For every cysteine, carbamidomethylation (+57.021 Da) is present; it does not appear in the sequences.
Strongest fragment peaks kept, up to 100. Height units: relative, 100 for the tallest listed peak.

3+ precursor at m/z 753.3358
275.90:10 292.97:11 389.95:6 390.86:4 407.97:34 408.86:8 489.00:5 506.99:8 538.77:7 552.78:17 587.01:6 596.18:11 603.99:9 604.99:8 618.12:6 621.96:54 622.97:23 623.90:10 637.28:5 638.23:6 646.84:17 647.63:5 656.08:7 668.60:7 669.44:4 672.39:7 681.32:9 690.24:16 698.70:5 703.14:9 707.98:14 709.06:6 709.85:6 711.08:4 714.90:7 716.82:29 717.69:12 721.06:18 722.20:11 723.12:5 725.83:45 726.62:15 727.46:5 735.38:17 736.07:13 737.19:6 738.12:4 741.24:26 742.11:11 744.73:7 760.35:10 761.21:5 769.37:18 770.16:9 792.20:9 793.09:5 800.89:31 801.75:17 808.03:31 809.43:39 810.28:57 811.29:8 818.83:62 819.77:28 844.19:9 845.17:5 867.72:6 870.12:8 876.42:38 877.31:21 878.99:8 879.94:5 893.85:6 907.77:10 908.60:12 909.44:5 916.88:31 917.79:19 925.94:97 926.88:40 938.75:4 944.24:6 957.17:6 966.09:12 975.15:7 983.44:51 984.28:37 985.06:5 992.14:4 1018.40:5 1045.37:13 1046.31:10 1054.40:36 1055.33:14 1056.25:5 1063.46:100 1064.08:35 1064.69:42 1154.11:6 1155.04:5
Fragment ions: 292.97 (y2 +CN) | 407.97 (y3 +D) | 506.99 (y4 +V) | 621.96 (y5 +D) | 721.06 (y6 +V) | 808.03 (y7 +S) | 966.09 (y9 +SA) | 893.85 (y16(2+)) | 944.24 (y17(2+) +T) | 587.01 (b5) | 844.19 (b7 +KE) | 552.78 (b9(2+) +PY) | 596.18 (b10(2+) +S) | 646.84 (b11(2+) +T) | 690.24 (b12(2+) +S) | 725.83 (b13(2+) +A) | 769.37 (b14(2+) +S) | 818.83 (b15(2+) +V) | 876.42 (b16(2+) +D) | 925.94 (b17(2+) +V) | 983.44 (b18(2+) +D) | 1063.46 (b19(2+) +C) | 275.90 (y2-17) | 389.95 (y3-18) | 489.00 (y4-18) | 603.99 (y5-18) | 703.14 (y6-18) | 681.32 (b12-18(2+)) | 716.82 (b13-18(2+)) | 760.35 (b14-18(2+)) | 916.88 (b17-18(2+)) | 1054.40 (b19-18(2+)) | 408.86 (y3 13C) | 622.97 (y5 13C) | 845.17 (b7 13C)
First choice: WLATDKEPYSTSASVDVDCN [firm]
PTMs: only the fixed ones | Calculated monoisotopic mass: 2256.9845 Da | Share of listed intensity explained: 52% | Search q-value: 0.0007 | Neutral mass: 2256.986 Da | Termini: one end was not made by the enzyme | Order not fixed by the main ion series: W1-A3, K6-E7, P8-Y9

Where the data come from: Cleavage enzyme: trypsin. Fragmentation: CID. Expect fragment mass errors of up to 0.5 m/z.